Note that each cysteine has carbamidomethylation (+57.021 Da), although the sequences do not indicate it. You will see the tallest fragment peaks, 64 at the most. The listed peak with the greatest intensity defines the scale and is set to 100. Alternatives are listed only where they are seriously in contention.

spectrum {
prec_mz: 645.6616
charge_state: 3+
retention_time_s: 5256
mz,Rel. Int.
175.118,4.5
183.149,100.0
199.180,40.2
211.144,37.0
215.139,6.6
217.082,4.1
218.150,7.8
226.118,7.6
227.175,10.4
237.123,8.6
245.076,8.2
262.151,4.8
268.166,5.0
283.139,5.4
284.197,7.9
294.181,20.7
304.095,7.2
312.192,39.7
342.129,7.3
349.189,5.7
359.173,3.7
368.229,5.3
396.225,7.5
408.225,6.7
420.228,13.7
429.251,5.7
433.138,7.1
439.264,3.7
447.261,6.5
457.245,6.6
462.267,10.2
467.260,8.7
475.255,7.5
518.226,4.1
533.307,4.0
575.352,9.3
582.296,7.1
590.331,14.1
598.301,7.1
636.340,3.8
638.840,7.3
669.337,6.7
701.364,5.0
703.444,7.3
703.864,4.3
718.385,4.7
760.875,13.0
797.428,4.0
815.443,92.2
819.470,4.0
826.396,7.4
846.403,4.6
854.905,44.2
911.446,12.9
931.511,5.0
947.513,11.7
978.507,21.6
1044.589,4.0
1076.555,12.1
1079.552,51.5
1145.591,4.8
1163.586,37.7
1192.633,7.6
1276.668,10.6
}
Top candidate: ILGMDELSEEDKLTVSR [0.99]
Modifications: none; Calculated mass: 1933.9667 Da; Mass error: -1.9 ppm; Backbone bonds with an ion: 13 of 16; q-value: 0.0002; From protein: ATP synthase F(1) complex subunit beta, mitochondrial (ATP5F1B, P06576); Location: 440-456; Observed mass: 1933.963 Da; Order not fixed by the main ion series: D5-E6, E10-D11, T14-V15
Labelled peaks: 175.12 y1; 199.18 a2; 227.18 b2; 262.15 y2; 284.20 b3; 304.10 GMD internal; 433.14 GMDE internal; 462.27 y4; 575.35 y5; 582.30 y10²⁺; 638.84 y11²⁺; 703.44 y6; 760.88 y13²⁺; 826.40 y14²⁺; 854.91 y15²⁺; 911.45 y16²⁺; 947.51 y8; 1076.56 y9; 1163.59 y10; 1276.67 y11

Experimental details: organism=Homo sapiens. The protease here was trypsin. The spectra were recorded on Orbitrap Fusion Lumos.